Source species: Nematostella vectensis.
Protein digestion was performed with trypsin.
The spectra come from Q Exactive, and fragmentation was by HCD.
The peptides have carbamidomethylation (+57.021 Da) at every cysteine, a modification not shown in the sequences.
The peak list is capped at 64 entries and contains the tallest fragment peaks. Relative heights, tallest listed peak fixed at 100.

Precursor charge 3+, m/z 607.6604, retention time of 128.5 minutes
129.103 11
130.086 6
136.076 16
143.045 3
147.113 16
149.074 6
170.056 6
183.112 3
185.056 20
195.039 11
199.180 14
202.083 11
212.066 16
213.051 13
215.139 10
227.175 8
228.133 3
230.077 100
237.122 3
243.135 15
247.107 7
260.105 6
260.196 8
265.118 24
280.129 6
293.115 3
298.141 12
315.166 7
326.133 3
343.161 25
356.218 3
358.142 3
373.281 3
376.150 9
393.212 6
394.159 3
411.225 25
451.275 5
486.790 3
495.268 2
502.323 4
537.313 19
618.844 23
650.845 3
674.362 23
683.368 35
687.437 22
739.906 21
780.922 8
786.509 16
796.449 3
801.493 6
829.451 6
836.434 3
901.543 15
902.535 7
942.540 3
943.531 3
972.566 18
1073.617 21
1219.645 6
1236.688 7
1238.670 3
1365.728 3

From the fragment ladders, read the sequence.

The precursor's neutral mass is 1819.959 Da, given m/z 607.6604 and charge 3+.

y series | from C-terminus | start H2O + H+ (19.018):
y1 147.113: +128.095 = K
y2 260.196: +113.083 = L/I
y3 373.281: +113.085 = L/I
y4 502.323: +129.042 = E
y6 687.437: +185.114 = perhaps G + K (order unknown)
y7 786.509: +99.072 = V
y8 901.543: +115.034 = D
y9 972.566: +71.023 = A
y10 1073.617: +101.051 = T
y11 1236.688: +163.071 = Y
y12 1365.728: +129.040 = E
The last y ion falls 455.24 short of MH+, which corresponds to an unassigned stretch

From a start of one proton (1.007), the b ions read from the N-terminal end:
b2 230.077: +229.070 = perhaps D + N (order unknown)
b3 343.161: +113.084 = L/I

The complement of y 1365.728 lies 113.08 from b 343.161: L/I

Result: (229.070 Da)LLEYTADV(185.114 Da)ELLK, incomplete where a mass is shown. Each L may be isoleucine.

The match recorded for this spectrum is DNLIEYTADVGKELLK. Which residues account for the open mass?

229.070: DN, 229.070 by calculation
185.114: GK, 185.116 by calculation
Total: 1819.957 Da calculated, 1819.959 Da from the precursor.

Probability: 99%
Labelled peaks: 129.103 -> y1-H2O | 130.086 -> y1-NH3 | 136.076 -> Y immonium | 147.113 -> y1 | 199.180 -> internal LI-CO | 202.083 -> a2 | 212.066 -> b2-H2O | 213.051 -> b2-NH3 | 215.139 -> internal IE-CO | 227.175 -> internal LI | 228.133 -> internal NL | 230.077 -> b2 | 237.122 -> internal YT-CO | 243.135 -> internal IE | 247.107 -> internal YT-H2O | 260.196 -> y2 | 265.118 -> internal YT | 293.115 -> internal EY | 315.166 -> a3 | 326.133 -> b3-NH3 | 343.161 -> b3 | 356.218 -> internal LIE | 373.281 -> y3 | 376.150 -> internal EYT-H2O | 394.159 -> internal EYT | 451.275 -> y8++ | 486.790 -> y9++ | 502.323 -> y4 | 537.313 -> y10++ | 618.844 -> y11++ | 674.362 -> y12-H2O++ | 683.368 -> y12++ | 687.437 -> y6 | 739.906 -> y13++ | 786.509 -> y7 | 796.449 -> y14++ | 901.543 -> y8 | 972.566 -> y9 | 1073.617 -> y10 | 1219.645 -> y11-NH3 | 1236.688 -> y11 | 1365.728 -> y12